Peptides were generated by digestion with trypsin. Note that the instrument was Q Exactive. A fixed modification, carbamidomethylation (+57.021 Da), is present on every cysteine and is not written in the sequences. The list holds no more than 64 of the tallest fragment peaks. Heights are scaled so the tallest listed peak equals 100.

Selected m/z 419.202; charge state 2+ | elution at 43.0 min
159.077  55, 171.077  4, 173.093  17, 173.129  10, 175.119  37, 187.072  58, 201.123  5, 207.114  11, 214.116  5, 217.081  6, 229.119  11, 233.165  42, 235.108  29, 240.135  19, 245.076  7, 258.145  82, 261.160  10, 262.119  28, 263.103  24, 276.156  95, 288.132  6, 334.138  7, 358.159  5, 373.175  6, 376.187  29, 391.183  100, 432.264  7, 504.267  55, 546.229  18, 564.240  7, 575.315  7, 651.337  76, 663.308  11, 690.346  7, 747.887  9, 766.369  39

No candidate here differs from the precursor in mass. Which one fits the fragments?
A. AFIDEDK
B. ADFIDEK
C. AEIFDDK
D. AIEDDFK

It's B: ADFIDEK. Compare the matched b and y ions: 2 for A, 7 for B, 1 for C and 1 for D.

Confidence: 0.99
Peak labels: 391.183 [y3]; 276.156 [y2]; 258.145 [y2-H2O]; 651.337 [y5]; 187.072 [b2]; 504.267 [y4]; 159.077 [a2]; 233.165 [internal FI-CO]; 766.369 [y6]; 235.108 [internal DF-CO]; 376.187 [internal DFI]; 263.103 [internal DF]; 229.119 [internal ID]; 261.160 [internal FI]; 245.076 [internal DE]; 334.138 [b3]; 217.081 [internal DE-CO]; 373.175 [y3-H2O]; 358.159 [internal IDE]; 201.123 [internal ID-CO]